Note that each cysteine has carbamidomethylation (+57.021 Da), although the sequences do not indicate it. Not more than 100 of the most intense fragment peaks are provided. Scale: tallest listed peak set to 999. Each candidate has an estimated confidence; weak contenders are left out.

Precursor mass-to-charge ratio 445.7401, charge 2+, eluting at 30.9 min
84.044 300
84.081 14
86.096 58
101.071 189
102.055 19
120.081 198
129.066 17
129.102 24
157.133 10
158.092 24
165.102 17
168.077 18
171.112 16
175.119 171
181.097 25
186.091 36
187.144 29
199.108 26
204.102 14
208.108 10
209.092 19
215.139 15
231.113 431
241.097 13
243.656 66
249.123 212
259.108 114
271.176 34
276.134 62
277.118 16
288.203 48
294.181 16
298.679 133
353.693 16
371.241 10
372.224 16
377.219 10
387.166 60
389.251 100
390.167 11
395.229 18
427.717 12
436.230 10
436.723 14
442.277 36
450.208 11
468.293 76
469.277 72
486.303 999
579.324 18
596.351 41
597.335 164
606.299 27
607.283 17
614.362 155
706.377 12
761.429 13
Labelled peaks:
- 175.119: y1
- 288.203: y2
- 389.251: y3
- 486.303: y4
- 243.656: y4^2
- 614.362: y5
- 761.429: y6
- 277.118: b2
- 158.092: y1-NH3
- 271.176: y2-NH3
- 371.241: y3-H2O
- 372.224: y3-NH3
- 468.293: y4-H2O
- 469.277: y4-NH3
- 596.351: y5-H2O
- 597.335: y5-NH3
- 298.679: y5-H2O^2
- 259.108: b2-H2O
- 387.166: b3-H2O
- 102.055: a1
- 249.123: a2
- 171.112: internal PT-CO
- 181.097: internal PT-H2O
- 187.144: internal TI-CO
- 199.108: internal PT
- 215.139: internal TI
- 276.134: internal FQ
- 84.044: E-H2O immonium
- 86.096: L/I immonium
- 101.071: Q immonium
- 120.081: F immonium
Candidate: EFQPTIR
Certainty: 99%
Other possibilities: none in contention
Modifications: none | Mass error: -0.1 ppm | Cleavages seen: 6 of 6 | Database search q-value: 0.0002 | Measured neutral mass: 889.466 Da

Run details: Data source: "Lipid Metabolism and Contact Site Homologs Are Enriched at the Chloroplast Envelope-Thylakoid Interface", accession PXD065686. Sample species: Lathyrus oleraceus. Experimental condition: material: chloroplast membrane fraction; extract: sucrose gradient membrane fraction, in-gel tryptic digest. Proteins were digested with trypsin. Analysis was carried out on Orbitrap Eclipse.